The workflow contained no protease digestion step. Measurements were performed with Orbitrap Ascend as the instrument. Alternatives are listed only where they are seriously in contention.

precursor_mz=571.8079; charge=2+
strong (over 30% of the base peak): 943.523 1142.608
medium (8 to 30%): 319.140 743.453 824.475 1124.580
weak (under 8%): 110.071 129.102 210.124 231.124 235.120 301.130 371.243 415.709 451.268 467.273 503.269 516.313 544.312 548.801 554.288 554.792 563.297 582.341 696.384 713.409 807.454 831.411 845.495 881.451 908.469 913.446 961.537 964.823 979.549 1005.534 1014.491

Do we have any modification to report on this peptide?
No, none to report.

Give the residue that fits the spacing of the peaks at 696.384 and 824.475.
With a residue mass of 128.095, lysine (K) matches the gap of 128.091.

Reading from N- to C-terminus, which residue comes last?
Tyrosine (Y)

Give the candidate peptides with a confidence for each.
RTLPNNKHY (very high, 99%)

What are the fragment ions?
- H immonium, 110.071
- y2-H2O, 301.130
- y2, 319.140
- b3, 371.243
- b4-NH3, 451.268
- prec-NH3^2, 563.297
- b5, 582.341
- b6, 696.384
- b7-NH3, 807.454
- b7, 824.475
- b8-H2O, 943.523
- b8, 961.537
- prec, 1142.608

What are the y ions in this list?
y2.

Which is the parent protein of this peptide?
TBC1 domain family member 2B (TBC1D2B, Q9UPU7), residues 716 to 724.

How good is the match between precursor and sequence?
With a calculated m/z of 571.8069, the error comes to +1.8 ppm.

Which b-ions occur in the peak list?
b3, b5, b6, b7 and b8.